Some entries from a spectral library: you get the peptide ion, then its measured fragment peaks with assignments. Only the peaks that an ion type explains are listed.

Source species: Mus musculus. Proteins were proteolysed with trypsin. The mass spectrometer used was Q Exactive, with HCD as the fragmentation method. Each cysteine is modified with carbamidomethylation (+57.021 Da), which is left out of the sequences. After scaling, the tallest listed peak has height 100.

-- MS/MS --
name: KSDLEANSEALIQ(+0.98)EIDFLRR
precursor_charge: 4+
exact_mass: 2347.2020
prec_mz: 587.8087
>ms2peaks
pk 175.118 43.5 y1+
pk 185.128 8.0 internal AL
pk 186.087 7.4 internal AN
pk 199.071 7.9 internal SE-H2O
pk 201.086 6.9 internal EA
pk 215.138 9.0 internal LE-CO
pk 217.081 13.4 internal SE
pk 229.118 7.0 internal DL
pk 243.133 13.2 internal LE
pk 288.118 12.1 internal SEA
pk 296.189 30.9 y4++
pk 331.160 7.6 b3+
pk 372.176 7.3 internal IQ(+0.98)E
pk 410.245 16.6 y6++
pk 414.198 8.0 b8-H2O++
pk 444.245 11.3 b4+
pk 474.766 20.8 y7++
pk 530.283 14.8 y8-H2O++
pk 539.287 62.2 y8++
pk 555.276 6.1 b5-H2O+
pk 573.287 25.9 b5+
pk 574.346 7.8 y4-NH3+
pk 591.371 30.2 y4+
pk 595.829 88.7 y9++
pk 644.324 24.8 b6+
pk 652.371 64.6 y10++
pk 687.890 100.0 y11++
pk 689.371 14.0 y5-NH3+
pk 706.398 6.4 y5+
pk 741.341 8.8 b7-NH3+
pk 743.406 11.4 y12-H2O++
pk 752.412 21.3 y12++
pk 758.365 15.5 b7+
pk 795.927 24.5 y13++
pk 802.457 8.0 y6-NH3+
pk 827.389 10.8 b8-H2O+
pk 845.399 11.1 b8+
pk 852.949 6.5 y14++
pk 931.499 12.4 y7-NH3+
pk 957.414 8.3 b9-NH3+
pk 974.439 9.0 b9+
pk 1028.454 9.6 b10-NH3+
pk 1045.477 9.7 b10+
pk 1060.542 14.8 y8-NH3+
pk 1173.626 6.1 y9-NH3+
Probability correct: 99%